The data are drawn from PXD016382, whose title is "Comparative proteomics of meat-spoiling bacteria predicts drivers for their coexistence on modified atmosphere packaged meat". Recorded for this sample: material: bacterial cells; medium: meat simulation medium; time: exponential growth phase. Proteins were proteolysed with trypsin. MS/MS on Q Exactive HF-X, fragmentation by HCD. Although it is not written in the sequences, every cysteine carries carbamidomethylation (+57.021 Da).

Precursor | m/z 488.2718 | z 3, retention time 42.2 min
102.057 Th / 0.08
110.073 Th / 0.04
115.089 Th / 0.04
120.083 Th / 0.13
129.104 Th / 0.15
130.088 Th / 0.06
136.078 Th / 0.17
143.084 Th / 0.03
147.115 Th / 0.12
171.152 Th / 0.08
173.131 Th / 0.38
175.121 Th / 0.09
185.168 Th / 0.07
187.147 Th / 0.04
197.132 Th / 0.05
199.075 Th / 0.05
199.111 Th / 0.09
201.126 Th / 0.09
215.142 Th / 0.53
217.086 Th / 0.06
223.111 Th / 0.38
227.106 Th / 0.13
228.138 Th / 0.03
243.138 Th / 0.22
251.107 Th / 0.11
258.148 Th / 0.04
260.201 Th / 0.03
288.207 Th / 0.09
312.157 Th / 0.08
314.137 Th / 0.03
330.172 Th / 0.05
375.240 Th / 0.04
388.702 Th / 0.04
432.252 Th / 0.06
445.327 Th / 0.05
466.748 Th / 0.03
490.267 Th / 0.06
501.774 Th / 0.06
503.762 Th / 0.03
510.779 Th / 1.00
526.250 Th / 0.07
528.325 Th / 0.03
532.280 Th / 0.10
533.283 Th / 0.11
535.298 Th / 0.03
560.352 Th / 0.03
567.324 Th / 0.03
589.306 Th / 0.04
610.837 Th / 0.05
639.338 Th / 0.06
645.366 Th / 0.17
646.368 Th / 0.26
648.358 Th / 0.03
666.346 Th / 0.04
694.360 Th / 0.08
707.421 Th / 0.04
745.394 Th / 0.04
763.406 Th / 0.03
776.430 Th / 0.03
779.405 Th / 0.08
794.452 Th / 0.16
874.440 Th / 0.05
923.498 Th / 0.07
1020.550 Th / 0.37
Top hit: LESIPESFKGVEK (confidence 0.99)
Chemical formula: C66H107N15O22 | Theoretical neutral mass: 1461.7715 Da | Precursor error: +15.1 ppm | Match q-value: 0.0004 | Observed mass: 1461.794 Da | Order taken from the database: L1-E2, G10-E12
Identified fragments:
510.779	y9++
215.142	a2+
173.131	int SI-CO
1020.550	y9+
243.138	b2+
794.452	y7+
129.104	y1-H2O+
120.083	immonium F
227.106	int PE
147.115	y1+
201.126	int SI
199.111	int PE-CO
102.057	immonium E
312.157	b3-H2O+
923.498	y8+
130.088	y1-NH3+
217.086	int ES
432.252	y4+
501.774	y9-H2O++
330.172	b3+
199.075	int ES-H2O
610.837	y11++
589.306	int PESFK
707.421	y6+
258.148	y2-H2O+
567.324	y10++
560.352	y5+
314.137	int PES